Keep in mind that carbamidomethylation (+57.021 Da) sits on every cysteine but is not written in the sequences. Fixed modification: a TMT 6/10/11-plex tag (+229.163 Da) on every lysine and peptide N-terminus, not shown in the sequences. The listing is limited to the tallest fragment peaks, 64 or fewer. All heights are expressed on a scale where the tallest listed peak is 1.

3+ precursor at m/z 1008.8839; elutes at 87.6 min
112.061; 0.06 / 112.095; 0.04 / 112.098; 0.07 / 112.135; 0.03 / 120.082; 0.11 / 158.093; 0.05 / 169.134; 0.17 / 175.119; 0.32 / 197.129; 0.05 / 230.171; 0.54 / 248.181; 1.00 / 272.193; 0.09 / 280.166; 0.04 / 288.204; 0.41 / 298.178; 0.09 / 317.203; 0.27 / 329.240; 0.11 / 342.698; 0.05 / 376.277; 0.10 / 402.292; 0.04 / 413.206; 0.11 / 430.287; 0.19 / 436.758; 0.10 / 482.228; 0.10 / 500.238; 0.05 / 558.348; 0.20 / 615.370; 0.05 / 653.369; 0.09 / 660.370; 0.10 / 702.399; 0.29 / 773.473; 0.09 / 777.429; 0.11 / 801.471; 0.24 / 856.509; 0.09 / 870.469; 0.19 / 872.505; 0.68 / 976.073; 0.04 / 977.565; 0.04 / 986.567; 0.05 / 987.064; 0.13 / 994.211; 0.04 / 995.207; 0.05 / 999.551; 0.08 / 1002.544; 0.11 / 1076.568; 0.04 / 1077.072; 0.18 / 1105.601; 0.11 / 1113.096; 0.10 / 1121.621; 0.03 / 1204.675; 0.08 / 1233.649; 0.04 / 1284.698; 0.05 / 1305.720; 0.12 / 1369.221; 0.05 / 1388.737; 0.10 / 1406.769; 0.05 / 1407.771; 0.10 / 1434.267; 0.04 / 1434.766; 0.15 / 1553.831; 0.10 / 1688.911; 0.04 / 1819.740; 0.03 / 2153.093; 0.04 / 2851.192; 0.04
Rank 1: LSLEQ[Deamidated]ALPPEPDEESGEQISKLR (confidence 25%)
Observed mass: 3023.630 Da
Fragment ions: y1-NH3 158.093, y1 175.119, intact tag 230.171, y2 288.204, a2 402.292, b2 430.287, b5 801.471, b6 872.505, y17^2 1077.072, b21^2 1369.221, b11-NH3 1388.737

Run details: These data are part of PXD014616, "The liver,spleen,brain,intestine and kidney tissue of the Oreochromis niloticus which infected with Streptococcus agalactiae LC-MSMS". The sample derives from Oreochromis niloticus niloticus. Experimental condition: fraction: 5. Digest: trypsin. Instrument: Q Exactive, HCD.